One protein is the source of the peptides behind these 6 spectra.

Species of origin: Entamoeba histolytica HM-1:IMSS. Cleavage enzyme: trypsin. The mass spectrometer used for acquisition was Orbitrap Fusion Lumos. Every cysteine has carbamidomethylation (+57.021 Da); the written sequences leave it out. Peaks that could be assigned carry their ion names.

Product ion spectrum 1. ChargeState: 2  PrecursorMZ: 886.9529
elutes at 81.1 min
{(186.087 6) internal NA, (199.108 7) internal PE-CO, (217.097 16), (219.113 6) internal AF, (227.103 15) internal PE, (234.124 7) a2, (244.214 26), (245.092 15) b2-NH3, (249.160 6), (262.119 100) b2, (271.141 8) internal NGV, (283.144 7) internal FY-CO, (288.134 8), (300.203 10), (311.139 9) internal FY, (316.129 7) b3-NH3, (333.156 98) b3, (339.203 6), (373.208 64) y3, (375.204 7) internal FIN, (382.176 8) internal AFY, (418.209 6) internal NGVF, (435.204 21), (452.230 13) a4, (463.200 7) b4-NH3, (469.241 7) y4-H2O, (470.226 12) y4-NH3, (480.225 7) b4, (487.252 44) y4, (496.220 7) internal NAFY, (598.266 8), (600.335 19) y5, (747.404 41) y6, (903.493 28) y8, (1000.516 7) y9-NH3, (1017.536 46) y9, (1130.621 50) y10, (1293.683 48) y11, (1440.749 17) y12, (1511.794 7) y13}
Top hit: FNAFYLNGVFINPEK (99%)

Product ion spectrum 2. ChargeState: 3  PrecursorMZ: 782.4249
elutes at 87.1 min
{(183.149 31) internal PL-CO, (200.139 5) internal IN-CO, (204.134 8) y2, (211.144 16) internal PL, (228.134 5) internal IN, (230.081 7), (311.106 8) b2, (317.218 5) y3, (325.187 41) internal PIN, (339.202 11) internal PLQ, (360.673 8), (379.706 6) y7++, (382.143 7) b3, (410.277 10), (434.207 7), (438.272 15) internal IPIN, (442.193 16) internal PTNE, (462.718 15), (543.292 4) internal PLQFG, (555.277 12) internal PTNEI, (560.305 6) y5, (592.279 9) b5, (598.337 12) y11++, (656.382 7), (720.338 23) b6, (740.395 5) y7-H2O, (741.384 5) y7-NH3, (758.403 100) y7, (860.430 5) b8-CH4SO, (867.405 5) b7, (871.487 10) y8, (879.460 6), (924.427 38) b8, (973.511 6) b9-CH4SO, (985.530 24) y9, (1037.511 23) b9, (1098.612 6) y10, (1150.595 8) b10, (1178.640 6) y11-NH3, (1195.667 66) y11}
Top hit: YM(ox)APLQFGIIPINIPTNEIGK (99%)

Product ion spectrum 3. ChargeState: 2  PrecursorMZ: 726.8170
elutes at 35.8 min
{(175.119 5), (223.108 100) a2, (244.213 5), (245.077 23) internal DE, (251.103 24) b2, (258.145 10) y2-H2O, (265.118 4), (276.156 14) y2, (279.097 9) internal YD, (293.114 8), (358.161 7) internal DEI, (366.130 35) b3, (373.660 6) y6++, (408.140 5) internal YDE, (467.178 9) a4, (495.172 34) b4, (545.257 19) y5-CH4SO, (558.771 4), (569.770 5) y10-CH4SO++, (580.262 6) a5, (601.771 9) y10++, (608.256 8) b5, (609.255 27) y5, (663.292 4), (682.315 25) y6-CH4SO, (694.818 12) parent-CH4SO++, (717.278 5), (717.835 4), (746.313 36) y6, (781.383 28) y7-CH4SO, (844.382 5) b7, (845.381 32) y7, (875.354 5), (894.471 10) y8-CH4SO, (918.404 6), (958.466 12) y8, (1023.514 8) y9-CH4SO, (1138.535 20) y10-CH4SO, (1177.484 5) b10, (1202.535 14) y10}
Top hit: SYDEIVHGM(ox)EEK (99%)

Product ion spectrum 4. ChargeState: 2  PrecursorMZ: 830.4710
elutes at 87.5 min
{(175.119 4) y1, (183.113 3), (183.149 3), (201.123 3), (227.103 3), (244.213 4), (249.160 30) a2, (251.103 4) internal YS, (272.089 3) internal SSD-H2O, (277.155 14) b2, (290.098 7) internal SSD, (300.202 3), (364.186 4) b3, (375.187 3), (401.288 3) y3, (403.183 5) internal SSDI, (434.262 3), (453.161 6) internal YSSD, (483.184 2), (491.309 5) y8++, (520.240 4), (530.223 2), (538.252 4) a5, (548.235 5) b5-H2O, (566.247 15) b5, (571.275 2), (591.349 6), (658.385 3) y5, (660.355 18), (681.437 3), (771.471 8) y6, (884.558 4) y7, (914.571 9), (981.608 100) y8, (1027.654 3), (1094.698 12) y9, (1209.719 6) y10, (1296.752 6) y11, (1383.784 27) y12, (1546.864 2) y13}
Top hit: IYSSDIPILQELIR (99%)

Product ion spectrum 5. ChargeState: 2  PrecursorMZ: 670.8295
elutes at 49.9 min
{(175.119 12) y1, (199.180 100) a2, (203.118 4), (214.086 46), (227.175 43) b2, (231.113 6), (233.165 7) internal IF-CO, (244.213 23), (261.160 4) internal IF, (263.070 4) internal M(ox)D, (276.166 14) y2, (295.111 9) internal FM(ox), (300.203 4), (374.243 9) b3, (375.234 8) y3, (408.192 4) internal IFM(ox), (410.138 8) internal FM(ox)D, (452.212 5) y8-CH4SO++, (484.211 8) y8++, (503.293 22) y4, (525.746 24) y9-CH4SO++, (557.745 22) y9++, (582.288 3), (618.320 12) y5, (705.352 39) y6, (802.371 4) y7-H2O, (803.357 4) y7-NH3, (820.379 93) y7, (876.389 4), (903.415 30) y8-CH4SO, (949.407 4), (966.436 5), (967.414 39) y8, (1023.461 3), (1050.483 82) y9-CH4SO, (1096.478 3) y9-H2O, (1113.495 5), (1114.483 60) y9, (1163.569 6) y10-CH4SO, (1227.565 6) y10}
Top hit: IIFM(ox)DSDQVTR (99%)

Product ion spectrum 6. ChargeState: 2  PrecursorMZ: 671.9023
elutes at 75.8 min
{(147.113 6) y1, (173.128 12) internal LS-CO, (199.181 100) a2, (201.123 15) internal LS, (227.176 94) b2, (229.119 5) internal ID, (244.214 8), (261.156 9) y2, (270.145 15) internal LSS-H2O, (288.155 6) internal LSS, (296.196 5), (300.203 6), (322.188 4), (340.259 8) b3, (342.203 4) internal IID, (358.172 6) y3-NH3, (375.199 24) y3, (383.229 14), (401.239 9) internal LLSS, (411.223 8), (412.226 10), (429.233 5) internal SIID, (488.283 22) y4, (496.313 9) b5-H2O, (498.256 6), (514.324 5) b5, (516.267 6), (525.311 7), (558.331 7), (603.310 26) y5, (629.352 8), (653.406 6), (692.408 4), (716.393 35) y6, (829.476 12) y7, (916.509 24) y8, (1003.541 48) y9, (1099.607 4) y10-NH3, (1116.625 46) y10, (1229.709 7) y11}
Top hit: ILLSSIIDINNK (99%)

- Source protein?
  UDP-glucose:glycoprotein glucosyltransferase, putative (EHI_015280, C4M0W6).

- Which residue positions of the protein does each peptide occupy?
  YMAPLQFGIIPINIPTNEIGK (416-436), ILLSSIIDINNK (437-448), FNAFYLNGVFINPEK (514-528), IYSSDIPILQELIR (536-549), IIFMDSDQVTR (1099-1109), SYDEIVHGMEEK (1263-1274).

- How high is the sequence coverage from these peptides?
  Sequence coverage is 7% (85 of 1281 residues).